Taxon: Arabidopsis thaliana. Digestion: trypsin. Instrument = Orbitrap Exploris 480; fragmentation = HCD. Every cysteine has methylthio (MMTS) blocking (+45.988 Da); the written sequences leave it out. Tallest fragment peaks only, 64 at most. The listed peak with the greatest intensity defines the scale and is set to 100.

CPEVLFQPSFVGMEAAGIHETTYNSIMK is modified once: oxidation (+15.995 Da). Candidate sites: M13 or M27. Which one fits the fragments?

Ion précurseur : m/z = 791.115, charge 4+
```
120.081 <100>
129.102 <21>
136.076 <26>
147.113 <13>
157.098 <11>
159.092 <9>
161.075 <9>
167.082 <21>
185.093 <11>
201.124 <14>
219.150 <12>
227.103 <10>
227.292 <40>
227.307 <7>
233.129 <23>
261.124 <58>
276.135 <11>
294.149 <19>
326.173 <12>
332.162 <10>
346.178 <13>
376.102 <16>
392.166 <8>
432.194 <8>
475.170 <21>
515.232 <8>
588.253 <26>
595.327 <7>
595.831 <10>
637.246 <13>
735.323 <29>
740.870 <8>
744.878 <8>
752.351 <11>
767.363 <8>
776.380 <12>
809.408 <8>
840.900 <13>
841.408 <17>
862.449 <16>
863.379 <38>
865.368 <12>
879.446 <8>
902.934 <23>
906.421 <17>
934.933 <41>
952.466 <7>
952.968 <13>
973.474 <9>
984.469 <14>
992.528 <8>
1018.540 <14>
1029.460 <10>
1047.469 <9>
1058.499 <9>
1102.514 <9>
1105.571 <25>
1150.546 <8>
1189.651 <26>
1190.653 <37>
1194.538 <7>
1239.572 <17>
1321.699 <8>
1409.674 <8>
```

The modification is on M27: CPEVLFQPSFVGMEAAGIHETTYNSIM[Oxidation]K. A fit to y2 at 294.149, y15²⁺ at 840.900 and y10 at 1239.572 is obtained with M27 and not with M13.

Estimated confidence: very high
Peaks accounted for: {"120.081": "imm F", "129.102": "y1-H2O", "136.076": "imm Y", "147.113": "y1", "157.098": "VG internal", "167.082": "PS-H2O internal", "185.093": "PS internal", "201.124": "SI internal", "227.103": "PE internal", "276.135": "FQ internal", "294.149": "y2", "326.173": "PEV internal", "332.162": "PSF internal", "376.102": "b3", "475.170": "b4", "588.253": "b5", "735.323": "b6", "740.870": "y13²⁺", "776.380": "y14²⁺", "840.900": "y15²⁺", "841.408": "y15²⁺ isotope", "863.379": "b7", "902.934": "y17-CH4SO²⁺", "906.421": "y16²⁺", "934.933": "y17²⁺", "952.466": "y18-CH4SO²⁺", "952.968": "y18-CH4SO²⁺ isotope", "973.474": "y8", "984.469": "y18²⁺", "1029.460": "b9-H2O", "1047.469": "b9", "1102.514": "y9", "1194.538": "b10", "1239.572": "y10", "1409.674": "y12"}